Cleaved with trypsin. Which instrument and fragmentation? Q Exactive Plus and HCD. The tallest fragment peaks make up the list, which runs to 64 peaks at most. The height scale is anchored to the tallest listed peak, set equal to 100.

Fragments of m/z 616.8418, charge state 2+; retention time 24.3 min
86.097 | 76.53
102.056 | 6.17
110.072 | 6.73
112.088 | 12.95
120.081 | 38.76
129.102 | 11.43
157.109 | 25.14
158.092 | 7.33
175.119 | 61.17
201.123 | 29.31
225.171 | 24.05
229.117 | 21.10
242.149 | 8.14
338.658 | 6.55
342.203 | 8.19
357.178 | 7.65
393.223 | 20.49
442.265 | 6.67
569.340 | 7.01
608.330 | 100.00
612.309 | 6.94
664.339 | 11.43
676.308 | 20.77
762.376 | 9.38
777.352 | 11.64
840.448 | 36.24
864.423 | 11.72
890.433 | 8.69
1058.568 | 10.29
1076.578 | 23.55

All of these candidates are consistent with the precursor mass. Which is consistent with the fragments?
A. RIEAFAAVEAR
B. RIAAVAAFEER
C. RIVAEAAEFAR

Candidate C. For the b and y ions, the match counts are 3 for A, 3 for B and 8 for C.

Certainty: 0.99
Matched peaks: 175.119 y1, 393.223 y3, 664.339 y6, 864.423 y8, 1076.578 y10, 569.340 b5, 840.448 b8, 1058.568 b10, 157.109 y1-H2O, 158.092 y1-NH3, 608.330 p-NH3^2+, 86.097 immonium L/I, 102.056 immonium E, 112.088 immonium R-NH3, 120.081 immonium F